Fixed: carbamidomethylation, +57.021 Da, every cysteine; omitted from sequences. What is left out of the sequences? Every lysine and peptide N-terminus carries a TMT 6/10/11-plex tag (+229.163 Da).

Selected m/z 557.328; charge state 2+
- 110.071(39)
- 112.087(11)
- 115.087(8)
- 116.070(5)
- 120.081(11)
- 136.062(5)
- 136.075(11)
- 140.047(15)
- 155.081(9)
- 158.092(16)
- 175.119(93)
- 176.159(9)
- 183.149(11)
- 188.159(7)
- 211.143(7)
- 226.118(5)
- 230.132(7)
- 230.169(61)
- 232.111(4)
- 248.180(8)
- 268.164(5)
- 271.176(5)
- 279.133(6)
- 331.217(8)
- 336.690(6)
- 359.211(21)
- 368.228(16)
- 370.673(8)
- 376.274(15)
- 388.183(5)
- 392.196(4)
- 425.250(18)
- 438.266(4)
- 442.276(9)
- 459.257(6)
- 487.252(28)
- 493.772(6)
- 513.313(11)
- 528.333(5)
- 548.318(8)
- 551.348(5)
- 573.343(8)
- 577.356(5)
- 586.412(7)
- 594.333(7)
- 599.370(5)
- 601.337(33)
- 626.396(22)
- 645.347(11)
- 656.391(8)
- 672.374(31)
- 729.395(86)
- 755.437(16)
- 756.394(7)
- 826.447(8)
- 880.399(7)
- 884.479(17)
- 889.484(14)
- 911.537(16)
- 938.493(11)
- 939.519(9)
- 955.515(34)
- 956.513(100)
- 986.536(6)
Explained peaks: 175.12 y1 +R, 442.28 y4 +GPL, 513.31 y5 +A, 626.40 y6 +L, 755.44 y7 +E, 359.21 b1 +E, 601.34 b3 +EL, 672.37 b4 +A, 729.40 b5 +G, 826.45 b6 +P, 158.09 y1-NH3, 271.18 y2-NH3, 368.23 y3-NH3, 425.25 y4-NH3, 331.22 a1, 573.34 a3, 548.32 p-H2O^2, 155.08 int. GP, 183.15 int. PL-CO, 211.14 int. PL, 226.12 int. AGP, 268.16 int. GPL, 112.09 R-NH3 immonium, 230.17 intact tag
Candidate peptides: {"EELAGPLR": "99%"}
Modifications: only the fixed ones | Calculated monoisotopic mass: 1112.6393 Da | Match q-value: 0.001 | Source protein: Exosome RNA helicase MTR4 (NEMVEDRAFT_v1g234599, A7RX65) | Residues: 915-922

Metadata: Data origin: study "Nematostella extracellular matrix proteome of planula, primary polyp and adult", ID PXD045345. Taxonomy: Nematostella vectensis. Experimental condition: material: decellularized mesoglea (extracellular matrix). Protease used: trypsin. Measurements were performed with Q Exactive as the instrument.